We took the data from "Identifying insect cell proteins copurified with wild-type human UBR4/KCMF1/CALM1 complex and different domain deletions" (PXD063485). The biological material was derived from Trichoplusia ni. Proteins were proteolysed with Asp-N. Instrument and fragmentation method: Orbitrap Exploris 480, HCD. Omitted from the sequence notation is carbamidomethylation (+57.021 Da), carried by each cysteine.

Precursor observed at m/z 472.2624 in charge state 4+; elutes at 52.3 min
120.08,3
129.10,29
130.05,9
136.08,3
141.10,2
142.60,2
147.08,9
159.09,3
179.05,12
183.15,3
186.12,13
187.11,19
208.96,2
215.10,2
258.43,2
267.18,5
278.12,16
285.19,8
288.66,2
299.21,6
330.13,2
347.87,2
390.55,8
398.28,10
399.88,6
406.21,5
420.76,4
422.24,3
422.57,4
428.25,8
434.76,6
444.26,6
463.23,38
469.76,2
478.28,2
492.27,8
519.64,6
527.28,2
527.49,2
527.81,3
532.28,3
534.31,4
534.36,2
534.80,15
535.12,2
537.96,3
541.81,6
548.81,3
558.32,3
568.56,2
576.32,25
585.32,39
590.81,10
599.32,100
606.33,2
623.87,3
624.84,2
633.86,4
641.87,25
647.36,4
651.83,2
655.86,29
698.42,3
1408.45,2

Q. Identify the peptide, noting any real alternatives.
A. DVDRKIRGQELLGKVC
Confidence in the match: confident, 99%

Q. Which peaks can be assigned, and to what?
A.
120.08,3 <none>
129.10,29 <none>
130.05,9 <none>
136.08,3 <none>
141.10,2 <none>
142.60,2 <none>
147.08,9 <none>
159.09,3 <none>
179.05,12 <y1>
183.15,3 <none>
186.12,13 <int(GK)>
187.11,19 <a2>
208.96,2 <none>
215.10,2 <b2>
258.43,2 <none>
267.18,5 <none>
278.12,16 <y2>
285.19,8 <int(GKV)>
288.66,2 <y5(2+)>
299.21,6 <int(LGK)>
330.13,2 <b3>
347.87,2 <none>
390.55,8 <none>
398.28,10 <int(LGKV)>
399.88,6 <b10(3+)>
406.21,5 <y3>
420.76,4 <none>
422.24,3 <none>
422.57,4 <none>
428.25,8 <none>
434.76,6 <none>
444.26,6 <none>
463.23,38 <y4>
469.76,2 <none>
478.28,2 <none>
492.27,8 <none>
519.64,6 <y13(3+)>
527.28,2 <none>
527.49,2 <none>
527.81,3 <none>
532.28,3 <none>
534.31,4 <none>
534.36,2 <none>
534.80,15 <b9(2+)>
535.12,2 <none>
537.96,3 <none>
541.81,6 <none>
548.81,3 <none>
558.32,3 <none>
568.56,2 <none>
576.32,25 <y5>
585.32,39 <none>
590.81,10 <b10-NH3(2+)>
599.32,100 <b10(2+)>
606.33,2 <none>
623.87,3 <none>
624.84,2 <none>
633.86,4 <none>
641.87,25 <none>
647.36,4 <none>
651.83,2 <none>
655.86,29 <b11(2+)>
698.42,3 <none>
1408.45,2 <none>

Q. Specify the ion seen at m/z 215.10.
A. m/z 215.10 is labelled b2, which refers to the first 2 residues (DV), charge 1+.

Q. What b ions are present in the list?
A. b2, b3, b9, b10 and b11.

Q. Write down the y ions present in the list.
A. y1, y2, y3, y4, y5 and y13.